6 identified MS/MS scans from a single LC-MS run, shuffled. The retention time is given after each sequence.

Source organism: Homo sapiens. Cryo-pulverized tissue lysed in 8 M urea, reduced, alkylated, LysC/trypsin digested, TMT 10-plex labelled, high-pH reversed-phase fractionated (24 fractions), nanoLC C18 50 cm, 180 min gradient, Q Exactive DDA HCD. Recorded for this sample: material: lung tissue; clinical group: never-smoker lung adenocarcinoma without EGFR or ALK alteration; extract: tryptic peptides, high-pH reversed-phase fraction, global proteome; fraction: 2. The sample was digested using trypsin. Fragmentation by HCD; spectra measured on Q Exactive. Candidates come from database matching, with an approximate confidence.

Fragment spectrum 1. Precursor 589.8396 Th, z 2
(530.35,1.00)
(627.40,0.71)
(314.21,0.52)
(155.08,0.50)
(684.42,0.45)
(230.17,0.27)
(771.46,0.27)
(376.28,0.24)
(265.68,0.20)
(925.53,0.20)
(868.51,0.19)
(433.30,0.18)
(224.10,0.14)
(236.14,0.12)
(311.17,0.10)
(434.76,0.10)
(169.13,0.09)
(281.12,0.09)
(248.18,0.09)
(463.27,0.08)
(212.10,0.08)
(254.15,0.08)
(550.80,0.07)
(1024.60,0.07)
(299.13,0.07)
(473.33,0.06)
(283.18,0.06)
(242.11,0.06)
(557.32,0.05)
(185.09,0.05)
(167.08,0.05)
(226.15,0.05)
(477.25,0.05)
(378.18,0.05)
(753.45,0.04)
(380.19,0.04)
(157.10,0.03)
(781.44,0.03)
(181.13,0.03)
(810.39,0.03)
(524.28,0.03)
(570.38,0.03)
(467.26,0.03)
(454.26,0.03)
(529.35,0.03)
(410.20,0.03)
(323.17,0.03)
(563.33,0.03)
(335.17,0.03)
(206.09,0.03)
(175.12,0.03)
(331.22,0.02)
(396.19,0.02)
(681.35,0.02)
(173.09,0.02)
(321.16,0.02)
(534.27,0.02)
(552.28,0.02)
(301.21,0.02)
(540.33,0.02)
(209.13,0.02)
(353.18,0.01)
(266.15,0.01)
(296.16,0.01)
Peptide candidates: {"GPVGPSGPPGK(tmt)": 0.99}
Peaks accounted for: 155.08: b2, 157.10: int VG, 167.08: int PS-H2O, 185.09: int PS, 224.10: int GPS-H2O, 226.15: a3, 230.17: tag ion, 236.14: b3-H2O, 242.11: int GPS, 254.15: b3, 283.18: a4, 299.13: int GPSG, 311.17: b4, 376.28: y1, 433.30: y2, 434.76: y7^2, 454.26: y8-H2O^2, 463.27: y8^2, 477.25: b6-H2O, 524.28: a7, 530.35: y3, 534.27: b7-H2O, 552.28: b7, 627.40: y4, 684.42: y5, 753.45: y6-H2O, 771.46: y6, 868.51: y7, 925.53: y8, 1024.60: y9
Eluted at 86.0 min

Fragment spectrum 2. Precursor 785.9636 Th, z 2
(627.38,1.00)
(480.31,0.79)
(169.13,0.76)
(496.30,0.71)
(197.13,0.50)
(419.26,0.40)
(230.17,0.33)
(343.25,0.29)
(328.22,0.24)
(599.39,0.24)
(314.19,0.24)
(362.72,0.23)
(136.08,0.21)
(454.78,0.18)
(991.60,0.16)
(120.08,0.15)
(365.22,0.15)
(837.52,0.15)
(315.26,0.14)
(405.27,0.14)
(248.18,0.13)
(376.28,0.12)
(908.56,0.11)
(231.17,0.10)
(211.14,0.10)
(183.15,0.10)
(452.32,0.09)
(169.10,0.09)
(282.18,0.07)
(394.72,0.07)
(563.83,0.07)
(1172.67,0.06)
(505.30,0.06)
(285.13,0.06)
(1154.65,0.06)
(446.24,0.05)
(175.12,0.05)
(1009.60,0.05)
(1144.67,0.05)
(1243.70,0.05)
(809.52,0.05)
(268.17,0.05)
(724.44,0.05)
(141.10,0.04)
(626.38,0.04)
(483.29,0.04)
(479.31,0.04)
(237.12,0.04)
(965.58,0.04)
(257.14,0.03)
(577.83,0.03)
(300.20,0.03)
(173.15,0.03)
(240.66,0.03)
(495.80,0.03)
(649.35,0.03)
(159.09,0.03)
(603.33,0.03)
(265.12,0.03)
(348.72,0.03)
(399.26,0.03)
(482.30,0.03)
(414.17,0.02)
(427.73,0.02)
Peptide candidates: {"(tmt)-IHFPLATYAPVI": 0.99}
Peaks accounted for: 120.08: imm F, 136.08: imm Y, 141.10: int AP-CO, 169.10: int AP, 169.13: int PV-CO, 183.15: int PL-CO, 197.13: int PV, 211.14: int PL, 230.17: tag ion, 231.17: y2, 237.12: int TY-CO, 257.14: int HF-CO, 265.12: int TY, 268.17: int APV, 282.18: int PLA, 285.13: int HF, 315.26: a1, 328.22: y3, 343.25: b1, 399.26: y4, 452.32: a2, 454.78: b6^2, 480.31: b2, 496.30: b7-H2O^2, 505.30: b7^2, 577.83: b8-H2O^2, 599.39: a3, 627.38: b3, 724.44: b4, 809.52: a5, 837.52: b5, 908.56: b6, 991.60: b7-H2O, 1009.60: b7, 1144.67: a8, 1154.65: b8-H2O, 1172.67: b8, 1243.70: b9
Eluted at 171.8 min

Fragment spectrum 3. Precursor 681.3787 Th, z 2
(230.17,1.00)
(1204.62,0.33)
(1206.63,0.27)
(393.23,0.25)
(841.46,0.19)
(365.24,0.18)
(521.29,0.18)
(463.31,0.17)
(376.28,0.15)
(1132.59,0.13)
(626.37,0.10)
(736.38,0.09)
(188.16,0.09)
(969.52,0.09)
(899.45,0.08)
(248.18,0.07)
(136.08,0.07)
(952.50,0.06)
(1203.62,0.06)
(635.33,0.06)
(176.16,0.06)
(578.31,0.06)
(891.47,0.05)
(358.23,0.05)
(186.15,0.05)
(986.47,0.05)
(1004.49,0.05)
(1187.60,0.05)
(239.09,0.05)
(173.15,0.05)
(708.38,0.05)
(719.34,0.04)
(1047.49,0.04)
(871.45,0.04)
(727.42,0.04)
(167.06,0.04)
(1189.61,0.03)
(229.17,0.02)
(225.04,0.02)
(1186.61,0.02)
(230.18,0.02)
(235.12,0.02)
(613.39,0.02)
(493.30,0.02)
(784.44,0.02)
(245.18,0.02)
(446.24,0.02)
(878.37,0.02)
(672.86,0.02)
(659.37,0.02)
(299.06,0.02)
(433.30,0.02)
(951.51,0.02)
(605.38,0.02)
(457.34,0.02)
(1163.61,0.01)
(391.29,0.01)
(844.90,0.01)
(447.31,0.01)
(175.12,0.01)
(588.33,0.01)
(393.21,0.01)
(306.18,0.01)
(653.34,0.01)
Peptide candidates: {"(tmt)-YQGGTYSK(tmt)": 0.99}
Peaks accounted for: 136.08: imm Y, 230.17: tag ion, 365.24: a1, 376.28: y1, 393.23: b1, 463.31: y2, 493.30: a2, 521.29: b2, 578.31: b3, 626.37: y3, 635.33: b4, 672.86: prec-NH3^2, 708.38: a5, 727.42: y4, 736.38: b5, 784.44: y5, 841.46: y6, 871.45: a6, 899.45: b6, 951.51: y7-H2O, 952.50: y7-NH3, 969.52: y7, 986.47: b7
Eluted at 94.0 min

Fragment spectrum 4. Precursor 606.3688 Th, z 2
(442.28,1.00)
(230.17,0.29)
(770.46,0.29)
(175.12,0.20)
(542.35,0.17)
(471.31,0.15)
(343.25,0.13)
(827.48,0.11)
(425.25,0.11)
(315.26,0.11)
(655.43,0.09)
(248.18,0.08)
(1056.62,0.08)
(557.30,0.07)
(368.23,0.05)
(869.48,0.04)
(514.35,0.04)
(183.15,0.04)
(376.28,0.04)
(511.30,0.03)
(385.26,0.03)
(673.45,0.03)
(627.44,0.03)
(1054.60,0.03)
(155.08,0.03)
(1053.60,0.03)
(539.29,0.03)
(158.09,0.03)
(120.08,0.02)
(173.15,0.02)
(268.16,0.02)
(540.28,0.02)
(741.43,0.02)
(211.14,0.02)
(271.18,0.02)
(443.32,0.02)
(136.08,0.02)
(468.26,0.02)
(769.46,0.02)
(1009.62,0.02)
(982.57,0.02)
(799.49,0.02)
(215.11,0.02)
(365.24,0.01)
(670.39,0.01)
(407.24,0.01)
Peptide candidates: {"(tmt)-IQALN(deam)GPLR": 0.99}
Peaks accounted for: 155.08: int GP, 158.09: y1-NH3, 175.12: y1, 183.15: int PL-CO, 211.14: int PL, 230.17: tag ion, 268.16: int GPL, 271.18: y2-NH3, 315.26: a1, 343.25: b1, 368.23: y3-NH3, 385.26: y3, 425.25: y4-NH3, 442.28: y4, 443.32: a2, 471.31: b2, 514.35: a3, 540.28: y5-NH3, 542.35: b3, 557.30: y5, 627.44: a4, 655.43: b4, 670.39: y6, 741.43: y7, 770.46: b5, 799.49: a6, 827.48: b6, 869.48: y8
Eluted at 132.9 min

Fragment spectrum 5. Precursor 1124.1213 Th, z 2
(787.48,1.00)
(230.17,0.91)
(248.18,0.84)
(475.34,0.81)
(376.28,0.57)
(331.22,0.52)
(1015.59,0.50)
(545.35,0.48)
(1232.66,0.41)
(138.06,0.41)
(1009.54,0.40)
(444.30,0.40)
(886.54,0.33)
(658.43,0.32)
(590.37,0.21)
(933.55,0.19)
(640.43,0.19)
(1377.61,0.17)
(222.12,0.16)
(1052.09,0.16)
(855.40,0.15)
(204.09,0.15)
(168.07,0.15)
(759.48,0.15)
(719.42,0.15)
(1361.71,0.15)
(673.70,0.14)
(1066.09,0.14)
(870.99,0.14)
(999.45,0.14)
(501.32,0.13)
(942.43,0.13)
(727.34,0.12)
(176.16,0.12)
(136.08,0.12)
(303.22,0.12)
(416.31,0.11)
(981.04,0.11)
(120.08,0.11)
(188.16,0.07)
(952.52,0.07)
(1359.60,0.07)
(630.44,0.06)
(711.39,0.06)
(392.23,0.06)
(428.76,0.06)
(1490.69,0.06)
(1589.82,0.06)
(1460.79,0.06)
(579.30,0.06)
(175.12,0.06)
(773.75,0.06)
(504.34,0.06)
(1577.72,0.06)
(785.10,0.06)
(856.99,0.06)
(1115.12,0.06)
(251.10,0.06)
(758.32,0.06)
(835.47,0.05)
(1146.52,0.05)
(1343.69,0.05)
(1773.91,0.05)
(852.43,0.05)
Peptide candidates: {"(tmt)-TITLEVEPSDTIEN(deam)VK(tmt)": 0.99}
Peaks accounted for: 230.17: tag ion, 303.22: a1, 331.22: b1, 376.28: y1, 416.31: a2, 444.30: b2, 475.34: y2, 545.35: b3, 590.37: y3, 630.44: a4, 640.43: b4-H2O, 658.43: b4, 719.42: y4, 759.48: a5, 787.48: b5, 886.54: b6, 933.55: y6, 1015.59: b7, 1115.12: prec-H2O^2, 1232.66: y9, 1343.69: y10-H2O, 1361.71: y10, 1589.82: y12
Eluted at 157.7 min

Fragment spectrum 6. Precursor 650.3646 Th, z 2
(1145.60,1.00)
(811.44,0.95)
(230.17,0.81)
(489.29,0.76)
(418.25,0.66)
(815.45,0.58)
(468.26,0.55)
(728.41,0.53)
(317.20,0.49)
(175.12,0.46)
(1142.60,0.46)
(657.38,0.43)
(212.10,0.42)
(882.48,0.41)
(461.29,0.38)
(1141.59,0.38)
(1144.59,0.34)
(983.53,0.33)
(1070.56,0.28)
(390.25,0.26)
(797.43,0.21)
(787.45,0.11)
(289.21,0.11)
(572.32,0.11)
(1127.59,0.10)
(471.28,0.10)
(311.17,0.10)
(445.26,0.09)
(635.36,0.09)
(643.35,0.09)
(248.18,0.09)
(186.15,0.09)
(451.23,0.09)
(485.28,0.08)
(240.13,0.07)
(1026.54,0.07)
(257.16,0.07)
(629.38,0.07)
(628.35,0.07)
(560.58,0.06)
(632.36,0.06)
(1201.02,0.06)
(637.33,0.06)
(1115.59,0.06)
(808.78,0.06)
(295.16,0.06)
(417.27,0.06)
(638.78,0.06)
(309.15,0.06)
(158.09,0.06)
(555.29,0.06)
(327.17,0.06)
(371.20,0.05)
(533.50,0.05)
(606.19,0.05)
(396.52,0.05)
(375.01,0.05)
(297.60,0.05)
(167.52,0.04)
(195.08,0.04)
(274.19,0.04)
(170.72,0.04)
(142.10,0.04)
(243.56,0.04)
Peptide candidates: {"(tmt)-STAPAASPNVR": 0.99}
Peaks accounted for: 158.09: y1-NH3, 175.12: y1, 212.10: int PN, 230.17: tag ion, 240.13: int APA, 257.16: y2-NH3, 274.19: y2, 289.21: a1, 311.17: int PNV, 317.20: b1, 327.17: int PAAS, 371.20: y3-NH3, 390.25: a2, 418.25: b2, 461.29: a3, 468.26: y4-NH3, 471.28: b3-H2O, 485.28: y4, 489.29: b3, 555.29: y5-NH3, 572.32: y5, 629.38: a5, 643.35: y6, 657.38: b5, 728.41: b6, 787.45: a7, 797.43: b7-H2O, 811.44: y8, 815.45: b7, 882.48: y9, 983.53: y10, 1026.54: b9
Eluted at 76.5 min